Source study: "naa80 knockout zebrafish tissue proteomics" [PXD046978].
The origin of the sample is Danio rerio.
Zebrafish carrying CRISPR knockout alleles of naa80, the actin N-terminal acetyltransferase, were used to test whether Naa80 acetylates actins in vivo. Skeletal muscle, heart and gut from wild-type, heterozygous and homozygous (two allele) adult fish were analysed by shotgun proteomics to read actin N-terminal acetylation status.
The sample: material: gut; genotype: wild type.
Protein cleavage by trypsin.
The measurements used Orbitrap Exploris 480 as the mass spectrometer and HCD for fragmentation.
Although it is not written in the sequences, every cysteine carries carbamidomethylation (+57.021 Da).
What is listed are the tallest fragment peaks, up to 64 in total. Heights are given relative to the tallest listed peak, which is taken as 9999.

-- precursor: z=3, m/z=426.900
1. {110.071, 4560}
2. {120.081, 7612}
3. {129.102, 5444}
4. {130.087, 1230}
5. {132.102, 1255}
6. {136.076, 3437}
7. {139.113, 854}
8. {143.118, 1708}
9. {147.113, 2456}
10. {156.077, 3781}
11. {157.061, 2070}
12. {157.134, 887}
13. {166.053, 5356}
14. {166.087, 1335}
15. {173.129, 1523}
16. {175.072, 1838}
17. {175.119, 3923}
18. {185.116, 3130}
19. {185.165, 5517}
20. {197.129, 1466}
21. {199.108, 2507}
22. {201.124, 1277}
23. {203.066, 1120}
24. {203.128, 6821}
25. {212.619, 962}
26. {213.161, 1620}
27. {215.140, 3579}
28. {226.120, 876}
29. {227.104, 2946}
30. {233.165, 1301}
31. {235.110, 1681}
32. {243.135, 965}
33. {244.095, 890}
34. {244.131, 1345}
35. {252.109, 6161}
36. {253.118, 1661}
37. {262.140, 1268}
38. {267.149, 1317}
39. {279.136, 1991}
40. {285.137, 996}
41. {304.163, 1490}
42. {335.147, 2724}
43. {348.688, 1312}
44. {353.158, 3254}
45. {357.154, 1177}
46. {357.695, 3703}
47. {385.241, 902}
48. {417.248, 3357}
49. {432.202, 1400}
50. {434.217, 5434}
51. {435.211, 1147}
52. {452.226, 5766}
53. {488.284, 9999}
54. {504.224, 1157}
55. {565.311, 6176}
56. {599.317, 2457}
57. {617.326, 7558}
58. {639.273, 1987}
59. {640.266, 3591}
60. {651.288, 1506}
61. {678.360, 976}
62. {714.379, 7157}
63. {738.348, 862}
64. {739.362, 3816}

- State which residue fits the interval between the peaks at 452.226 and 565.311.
  Between the peaks lies a gap of 113.085, matching leucine or isoleucine (L/I), for which the residue mass is 113.084.

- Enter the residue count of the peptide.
  11 residues.

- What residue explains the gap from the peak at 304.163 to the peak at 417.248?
  A gap of 113.085 fits leucine or isoleucine (L/I), residue mass 113.084.

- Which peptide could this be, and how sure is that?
  NHTVLPEALER
Confidence: confident, 99%

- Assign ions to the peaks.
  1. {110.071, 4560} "imm. H"
2. {120.081, 7612} "unknown"
3. {129.102, 5444} "unknown"
4. {130.087, 1230} "unknown"
5. {132.102, 1255} "unknown"
6. {136.076, 3437} "unknown"
7. {139.113, 854} "unknown"
8. {143.118, 1708} "unknown"
9. {147.113, 2456} "unknown"
10. {156.077, 3781} "unknown"
11. {157.061, 2070} "unknown"
12. {157.134, 887} "unknown"
13. {166.053, 5356} "unknown"
14. {166.087, 1335} "unknown"
15. {173.129, 1523} "internal TV-CO"
16. {175.072, 1838} "unknown"
17. {175.119, 3923} "y(1)"
18. {185.116, 3130} "unknown"
19. {185.165, 5517} "internal VL-CO"
20. {197.129, 1466} "unknown"
21. {199.108, 2507} "internal PE-CO"
22. {201.124, 1277} "internal TV"
23. {203.066, 1120} "unknown"
24. {203.128, 6821} "unknown"
25. {212.619, 962} "unknown"
26. {213.161, 1620} "internal VL"
27. {215.140, 3579} "internal LE-CO"
28. {226.120, 876} "unknown"
29. {227.104, 2946} "internal PE"
30. {233.165, 1301} "unknown"
31. {235.110, 1681} "unknown"
32. {243.135, 965} "internal LE"
33. {244.095, 890} "unknown"
34. {244.131, 1345} "unknown"
35. {252.109, 6161} "b(2)"
36. {253.118, 1661} "unknown"
37. {262.140, 1268} "unknown"
38. {267.149, 1317} "unknown"
39. {279.136, 1991} "unknown"
40. {285.137, 996} "unknown"
41. {304.163, 1490} "y(2)"
42. {335.147, 2724} "b(3)-H2O"
43. {348.688, 1312} "y(6)-H2O(2+)"
44. {353.158, 3254} "b(3)"
45. {357.154, 1177} "unknown"
46. {357.695, 3703} "y(6)(2+)"
47. {385.241, 902} "unknown"
48. {417.248, 3357} "y(3)"
49. {432.202, 1400} "unknown"
50. {434.217, 5434} "b(4)-H2O"
51. {435.211, 1147} "unknown"
52. {452.226, 5766} "b(4)"
53. {488.284, 9999} "y(4)"
54. {504.224, 1157} "unknown"
55. {565.311, 6176} "b(5)"
56. {599.317, 2457} "y(5)-H2O"
57. {617.326, 7558} "y(5)"
58. {639.273, 1987} "unknown"
59. {640.266, 3591} "unknown"
60. {651.288, 1506} "unknown"
61. {678.360, 976} "unknown"
62. {714.379, 7157} "y(6)"
63. {738.348, 862} "unknown"
64. {739.362, 3816} "unknown"

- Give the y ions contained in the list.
  y1, y2, y3, y4, y5 and y6.

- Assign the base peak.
  The ion y(4) gives the peak at m/z 488.284; it corresponds to the last 4 residues (ALER), charge 1+.